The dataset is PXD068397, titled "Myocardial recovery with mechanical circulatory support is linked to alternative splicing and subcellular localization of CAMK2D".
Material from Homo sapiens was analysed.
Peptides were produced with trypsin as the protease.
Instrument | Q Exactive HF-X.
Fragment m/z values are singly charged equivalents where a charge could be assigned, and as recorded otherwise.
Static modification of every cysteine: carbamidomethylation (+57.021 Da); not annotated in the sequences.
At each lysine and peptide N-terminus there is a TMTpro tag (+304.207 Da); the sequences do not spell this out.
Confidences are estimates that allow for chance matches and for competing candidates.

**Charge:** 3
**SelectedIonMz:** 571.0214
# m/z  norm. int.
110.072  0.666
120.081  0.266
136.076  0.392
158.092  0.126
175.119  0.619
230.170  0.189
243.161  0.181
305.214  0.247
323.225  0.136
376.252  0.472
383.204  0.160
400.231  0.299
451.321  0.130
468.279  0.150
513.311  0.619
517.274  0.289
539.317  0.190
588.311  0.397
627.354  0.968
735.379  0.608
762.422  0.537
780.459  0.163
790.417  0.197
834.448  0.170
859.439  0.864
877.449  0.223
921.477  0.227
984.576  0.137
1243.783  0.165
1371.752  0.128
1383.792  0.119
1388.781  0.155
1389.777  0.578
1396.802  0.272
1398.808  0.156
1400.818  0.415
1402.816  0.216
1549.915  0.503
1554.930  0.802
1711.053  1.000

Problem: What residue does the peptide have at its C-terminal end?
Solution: Arginine (R).

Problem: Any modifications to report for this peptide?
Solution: The answer is no.

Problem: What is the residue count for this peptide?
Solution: Number of residues: 9.

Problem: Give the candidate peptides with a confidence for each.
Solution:
  YALQVKPQR	0.99

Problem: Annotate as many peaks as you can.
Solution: 136.076 imm Y | 158.092 y1-NH3 | 175.119 y1 | 305.214 whole tag | 383.204 y3-NH3 | 400.231 y3 | 468.279 b1 | 539.317 b2 | 780.459 b4 | 1243.783 y8 | 1711.053 parent

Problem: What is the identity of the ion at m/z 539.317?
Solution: The peak at m/z 539.317 comes from b2, that is, the first 2 residues (YA), charge 1+.

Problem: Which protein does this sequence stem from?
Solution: Elongation factor-like GTPase 1 (EFL1, Q7Z2Z2), residues 971 to 979.

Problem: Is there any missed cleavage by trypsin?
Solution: No, none.